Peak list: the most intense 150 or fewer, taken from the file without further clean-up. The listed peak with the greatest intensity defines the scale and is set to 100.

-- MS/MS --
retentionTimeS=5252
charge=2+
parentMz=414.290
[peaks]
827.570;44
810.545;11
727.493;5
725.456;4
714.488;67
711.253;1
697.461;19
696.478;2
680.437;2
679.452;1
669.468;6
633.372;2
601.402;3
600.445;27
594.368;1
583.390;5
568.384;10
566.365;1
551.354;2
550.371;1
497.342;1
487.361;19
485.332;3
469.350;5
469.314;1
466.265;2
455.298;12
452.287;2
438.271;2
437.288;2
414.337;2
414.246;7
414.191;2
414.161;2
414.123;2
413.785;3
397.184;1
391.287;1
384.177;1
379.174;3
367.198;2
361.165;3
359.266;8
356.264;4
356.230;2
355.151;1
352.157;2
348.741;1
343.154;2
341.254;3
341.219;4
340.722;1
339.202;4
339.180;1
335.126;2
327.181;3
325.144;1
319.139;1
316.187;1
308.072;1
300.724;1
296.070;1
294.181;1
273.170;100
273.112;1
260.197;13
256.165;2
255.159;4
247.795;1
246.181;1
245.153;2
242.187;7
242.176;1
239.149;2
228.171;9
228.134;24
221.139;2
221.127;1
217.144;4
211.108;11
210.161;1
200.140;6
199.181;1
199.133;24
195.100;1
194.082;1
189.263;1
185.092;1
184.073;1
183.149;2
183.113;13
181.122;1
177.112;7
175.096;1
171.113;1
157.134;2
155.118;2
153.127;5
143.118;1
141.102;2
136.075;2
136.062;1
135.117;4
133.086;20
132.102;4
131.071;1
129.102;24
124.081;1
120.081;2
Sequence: LNIKVKL (good)
Matched intensity: 46%
What each peak is:
- 132.102: y1+
- 200.140: a2+
- 211.108: b2-NH3+
- 228.134: b2+
- 242.187: y2-H2O+
- 260.197: y2+
- 300.724: y5++
- 341.219: b3+
- 341.254: y3-H2O+
- 348.741: b6++
- 356.230: int. NIK
- 356.264: int. KVK
- 359.266: y3+
- 452.287: b4-NH3+
- 455.298: int. NIKV
- 469.314: b4+
- 469.350: y4-H2O+
- 487.361: y4+
- 550.371: b5-H2O+
- 551.354: b5-NH3+
- 568.384: b5+
- 600.445: y5+
- 679.452: b6-NH3+
- 696.478: b6+
- 697.461: y6-NH3+
- 714.488: y6+
- 827.570: parent+

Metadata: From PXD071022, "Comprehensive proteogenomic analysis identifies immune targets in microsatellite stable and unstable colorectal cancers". The sample comes from Homo sapiens. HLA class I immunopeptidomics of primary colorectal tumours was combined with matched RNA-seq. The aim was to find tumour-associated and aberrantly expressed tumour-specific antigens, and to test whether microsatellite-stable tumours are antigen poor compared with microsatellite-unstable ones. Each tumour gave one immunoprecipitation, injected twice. Experimental condition: material: primary tumor tissue (colon); clinical group: colorectal adenocarcinoma; extract: HLA class I peptides (W6/32 immunoprecipitation). Prep note: protease digestion skipped. Instrument = Orbitrap Ascend.